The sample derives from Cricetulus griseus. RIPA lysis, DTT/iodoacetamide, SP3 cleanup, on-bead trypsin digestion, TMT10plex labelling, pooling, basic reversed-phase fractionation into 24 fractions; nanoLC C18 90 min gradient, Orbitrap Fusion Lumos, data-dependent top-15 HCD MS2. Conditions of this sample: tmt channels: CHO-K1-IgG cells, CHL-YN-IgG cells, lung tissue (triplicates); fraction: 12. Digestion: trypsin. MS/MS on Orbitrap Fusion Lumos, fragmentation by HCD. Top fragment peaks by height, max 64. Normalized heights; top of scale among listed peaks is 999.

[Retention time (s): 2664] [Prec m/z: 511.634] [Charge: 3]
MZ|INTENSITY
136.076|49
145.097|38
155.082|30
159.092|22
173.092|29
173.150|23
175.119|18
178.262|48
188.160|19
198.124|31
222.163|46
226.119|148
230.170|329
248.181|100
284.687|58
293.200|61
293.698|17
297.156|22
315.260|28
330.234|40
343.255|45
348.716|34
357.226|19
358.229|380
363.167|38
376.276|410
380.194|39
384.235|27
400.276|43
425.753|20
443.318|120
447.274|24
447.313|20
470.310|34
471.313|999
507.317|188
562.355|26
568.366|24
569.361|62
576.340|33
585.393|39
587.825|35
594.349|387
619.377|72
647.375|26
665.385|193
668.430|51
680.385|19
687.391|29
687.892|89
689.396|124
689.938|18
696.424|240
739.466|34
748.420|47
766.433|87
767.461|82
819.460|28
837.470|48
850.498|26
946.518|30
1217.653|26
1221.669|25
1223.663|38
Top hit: (tmt)-QIPQATASMK(tmt) (almost certain)
Theoretical neutral mass: 1531.8798 Da
Share of listed intensity explained: 74%
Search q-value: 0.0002
Observed mass: 1531.880 Da
Fragment assignments: 376.276 [y1]; 507.317 [y2]; 594.349 [y3]; 665.385 [y4]; 766.433 [y5]; 837.470 [y6]; 358.229 [b1]; 471.313 [b2]; 568.366 [b3]; 696.424 [b4]; 767.461 [b5]; 576.340 [y3-H2O]; 647.375 [y4-H2O]; 748.420 [y5-H2O]; 819.460 [y6-H2O]; 850.498 [b6-H2O]; 330.234 [a1]; 443.318 [a2]; 668.430 [a4]; 739.466 [a5]; 145.097 [int. AT-CO]; 155.082 [int. AT-H2O]; 173.092 [int. AT]; 198.124 [int. PQ-CO]; 226.119 [int. PQ]; 297.156 [int. PQA]; 230.170 [whole tag]